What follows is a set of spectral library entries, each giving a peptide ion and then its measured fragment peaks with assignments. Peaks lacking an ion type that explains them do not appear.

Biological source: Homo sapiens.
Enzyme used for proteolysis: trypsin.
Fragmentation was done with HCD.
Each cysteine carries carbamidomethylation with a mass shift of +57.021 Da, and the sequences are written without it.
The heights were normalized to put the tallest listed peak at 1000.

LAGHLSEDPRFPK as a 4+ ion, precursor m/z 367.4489
102.055	36 = E immonium
110.071	318 = H immonium
120.080	190 = F immonium
129.102	190 = y1-H2O
130.086	60 = y1-NH3
147.112	64 = y1
157.133	104 = a2
185.127	43 = b2
226.154	32 = y2-H2O
244.164	59 = y2
266.124	325 = internal AGH
308.171	67 = internal GHL
314.183	41 = y5-NH3++
322.696	1000 = y5++
351.213	66 = a4
379.207	132 = b4
391.232	36 = y3
401.228	271 = internal PRF
547.336	40 = y4
644.384	49 = y5
Certainty: 99%

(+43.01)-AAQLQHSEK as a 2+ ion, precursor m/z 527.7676
84.045	446 = E-H2O immonium
84.082	926 = K-NH3 immonium
86.097	499 = L/I immonium
87.056	268 = a1
101.072	450 = Q immonium
101.108	80 = K immonium
102.056	573 = E immonium
110.072	522 = H immonium
115.051	739 = b1
129.103	1000 = y1-H2O
130.086	312 = y1-NH3
147.113	457 = y1
158.093	49 = a2
186.087	348 = b2
258.146	153 = y2-H2O
314.145	64 = b3
363.187	244 = y3
426.224	80 = y7-H2O++
426.716	301 = y7-NH3++
470.748	61 = y8++
482.235	49 = y4-H2O
500.251	305 = y4
611.284	92 = y5-NH3
628.305	67 = y5
741.387	237 = y6
869.448	76 = y7
Certainty: 99%